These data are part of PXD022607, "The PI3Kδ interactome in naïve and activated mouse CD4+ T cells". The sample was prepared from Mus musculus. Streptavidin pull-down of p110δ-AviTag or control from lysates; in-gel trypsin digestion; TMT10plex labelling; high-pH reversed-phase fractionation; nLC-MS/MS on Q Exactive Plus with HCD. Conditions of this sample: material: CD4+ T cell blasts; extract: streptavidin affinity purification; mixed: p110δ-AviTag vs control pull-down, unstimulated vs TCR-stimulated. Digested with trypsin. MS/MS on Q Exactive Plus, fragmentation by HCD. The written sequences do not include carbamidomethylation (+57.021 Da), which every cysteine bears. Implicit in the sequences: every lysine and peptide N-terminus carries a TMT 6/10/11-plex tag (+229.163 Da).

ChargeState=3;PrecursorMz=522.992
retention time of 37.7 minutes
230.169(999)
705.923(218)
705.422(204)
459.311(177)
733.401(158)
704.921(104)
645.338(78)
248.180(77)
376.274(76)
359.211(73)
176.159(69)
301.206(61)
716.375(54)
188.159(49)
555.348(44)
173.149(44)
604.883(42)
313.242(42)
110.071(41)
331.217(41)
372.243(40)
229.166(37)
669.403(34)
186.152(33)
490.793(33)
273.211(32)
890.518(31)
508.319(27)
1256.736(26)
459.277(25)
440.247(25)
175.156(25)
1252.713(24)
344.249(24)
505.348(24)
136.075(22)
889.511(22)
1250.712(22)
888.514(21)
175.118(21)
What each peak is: 376.274 is y1 +K, 555.348 is y6 2+, 604.883 is y7 2+ +V, 359.211 is b1 +E, 459.311 is y4-H2O 2+, 331.217 is a1, 230.169 is intact tag
Top candidate: EVSSTTKK
Posterior probability: 99%
Mods: only the fixed ones
Formula: C60[13C]12H126N13[15N]3O21
Calculated monoisotopic mass: 1565.9597 Da
Intensity explained: 45%
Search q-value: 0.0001
Source protein: Receptor-interacting serine/threonine-protein kinase 1 (Ripk1, Q60855)
Neutral mass: 1565.954 Da
Residues whose order the peaks leave open: S3-K7